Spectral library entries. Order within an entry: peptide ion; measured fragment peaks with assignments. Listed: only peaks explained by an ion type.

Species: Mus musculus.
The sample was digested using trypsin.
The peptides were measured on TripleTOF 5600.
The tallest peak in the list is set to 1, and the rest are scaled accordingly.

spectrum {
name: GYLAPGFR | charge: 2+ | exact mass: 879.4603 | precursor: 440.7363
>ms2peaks
m/z=120.081 I=0.231 id=imm. F
m/z=136.075 I=0.338 id=imm. Y
m/z=175.122 I=0.339 id=y1
m/z=193.098 I=0.608 id=a2
m/z=221.092 I=0.271 id=b2
m/z=238.632 I=0.068 id=y4++
m/z=334.173 I=0.190 id=b3
m/z=362.182 I=0.163 id=y3-NH3
m/z=379.210 I=0.154 id=y3
m/z=459.236 I=0.312 id=y4-NH3
m/z=476.263 I=1.000 id=y4
m/z=530.275 I=0.096 id=y5-NH3
m/z=547.295 I=0.311 id=y5
m/z=660.372 I=0.297 id=y6
}
Assignment confidence: 99%